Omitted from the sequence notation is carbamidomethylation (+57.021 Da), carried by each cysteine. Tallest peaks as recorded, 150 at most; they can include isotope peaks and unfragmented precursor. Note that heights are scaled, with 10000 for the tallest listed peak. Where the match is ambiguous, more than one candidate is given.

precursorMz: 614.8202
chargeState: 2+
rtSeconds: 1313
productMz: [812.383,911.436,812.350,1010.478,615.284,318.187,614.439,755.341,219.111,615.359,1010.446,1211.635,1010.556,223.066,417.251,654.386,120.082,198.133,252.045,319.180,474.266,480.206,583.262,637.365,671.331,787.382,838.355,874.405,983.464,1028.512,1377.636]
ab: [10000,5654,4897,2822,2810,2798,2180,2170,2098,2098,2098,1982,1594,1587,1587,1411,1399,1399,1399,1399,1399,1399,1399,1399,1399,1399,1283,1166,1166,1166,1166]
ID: AFVVGYTGETGK
Certainty: probable
Runners-up: none
Mods: none; Elemental formula: C56H85N13O18; Calculated monoisotopic mass: 1227.6136 Da; Precursor error: +10.0 ppm; Explained intensity: 44%; Cleavages seen: 4 of 11; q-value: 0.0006; Measured neutral mass: 1227.626 Da; Order not shown by the fragments: A1-F2, Y6-K12
Peak annotations: {"120.082": "immonium F", "219.111": "b2", "318.187": "b3", "417.251": "b4", "474.266": "b5", "755.341": "y7", "812.383": "y8", "911.436": "y9", "1010.478": "y10"}

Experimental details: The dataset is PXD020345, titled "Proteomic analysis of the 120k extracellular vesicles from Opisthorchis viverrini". Taxonomy: Opisthorchis viverrini. Sample conditions: material: 120k extracellular vesicles from adult worm excretory/secretory products; medium: RPMI 1640 with 1% glucose; extract: intravesicular cargo proteins (sonication release); fraction: gel slice 4. Protein cleavage by trypsin. Recorded on TripleTOF 6600.